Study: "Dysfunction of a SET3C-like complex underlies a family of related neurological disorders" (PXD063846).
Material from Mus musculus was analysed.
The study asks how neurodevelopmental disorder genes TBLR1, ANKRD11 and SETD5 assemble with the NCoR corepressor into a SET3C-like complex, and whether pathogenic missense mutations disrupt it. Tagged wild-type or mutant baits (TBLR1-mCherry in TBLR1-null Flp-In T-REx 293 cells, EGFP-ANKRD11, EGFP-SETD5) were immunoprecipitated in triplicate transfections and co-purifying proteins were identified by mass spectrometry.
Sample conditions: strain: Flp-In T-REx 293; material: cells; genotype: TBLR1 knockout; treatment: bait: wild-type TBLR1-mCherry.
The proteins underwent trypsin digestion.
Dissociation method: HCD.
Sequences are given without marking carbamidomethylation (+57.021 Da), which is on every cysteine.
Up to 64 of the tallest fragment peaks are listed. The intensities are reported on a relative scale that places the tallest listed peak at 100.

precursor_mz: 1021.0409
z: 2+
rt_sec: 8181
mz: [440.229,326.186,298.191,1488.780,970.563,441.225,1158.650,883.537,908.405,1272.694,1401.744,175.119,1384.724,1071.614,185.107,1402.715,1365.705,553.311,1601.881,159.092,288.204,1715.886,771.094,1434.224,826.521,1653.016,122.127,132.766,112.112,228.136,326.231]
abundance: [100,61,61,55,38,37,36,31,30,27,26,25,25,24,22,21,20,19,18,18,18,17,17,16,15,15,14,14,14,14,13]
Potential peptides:
#1 [+26.0157]-IWNLSENSTSGPTQLVLR, favoured, 75%
Observed mass: 2040.067 Da
Fragment annotation: a1 112.112; imm. W 159.092; y1 175.119; internal-NL 228.136; y2 288.204; a2 298.191; b2 326.186; b3 440.229; b4 553.311; y7 826.521; y8 883.537; y9 970.563; y10 1071.614; y11 1158.650; y12 1272.694; y13-17 1384.724; y13 1401.744; y14 1488.780; y15 1601.881; y16 1715.886